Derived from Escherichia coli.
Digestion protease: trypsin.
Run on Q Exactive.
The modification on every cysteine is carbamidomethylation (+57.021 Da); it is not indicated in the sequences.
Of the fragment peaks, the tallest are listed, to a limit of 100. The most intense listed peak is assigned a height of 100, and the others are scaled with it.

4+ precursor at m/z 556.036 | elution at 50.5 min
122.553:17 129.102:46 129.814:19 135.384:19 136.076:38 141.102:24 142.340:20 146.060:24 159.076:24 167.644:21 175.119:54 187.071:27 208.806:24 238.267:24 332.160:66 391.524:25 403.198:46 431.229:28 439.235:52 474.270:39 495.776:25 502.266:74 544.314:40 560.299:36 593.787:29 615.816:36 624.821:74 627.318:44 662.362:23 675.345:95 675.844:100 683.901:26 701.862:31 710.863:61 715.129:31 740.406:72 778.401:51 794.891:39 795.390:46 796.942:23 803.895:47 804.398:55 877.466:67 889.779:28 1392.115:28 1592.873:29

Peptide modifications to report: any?
No, there is none to report.

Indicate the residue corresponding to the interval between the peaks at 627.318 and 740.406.
Here the gap is 113.088, a match for leucine or isoleucine (L/I) with its residue mass of 113.084.

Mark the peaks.
mz,ion
175.119,y(1)
627.318,y(5)
740.406,y(6)
877.466,y(7)
439.235,y(7)^2+
495.776,y(8)^2+
560.299,y(9)^2+
624.821,y(10)^2+
675.345,y(11)^2+
710.863,y(12)^2+
803.895,y(14)^2+
332.160,b(3)
403.198,b(4)
502.266,b(5)
615.816,y(10)-H2O^2+
701.862,y(12)-H2O^2+
794.891,y(14)-H2O^2+
141.102,a(2)
474.270,a(5)
159.076,internal GE-CO
187.071,internal GE
431.229,internal PYAV
544.314,internal PYAVI
136.076,imm Y
675.844,y(11)^2+ 13C
795.390,y(14)-H2O^2+ 13C
804.398,y(14)^2+ 13C

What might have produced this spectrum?
- APYAVIGEATEELHLSLHDR | 98%

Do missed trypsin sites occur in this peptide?
Zero.

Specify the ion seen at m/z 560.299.
The ion y(9)^2+ accounts for m/z 560.299: the last 9 residues (ELHLSLHDR), charge 2+.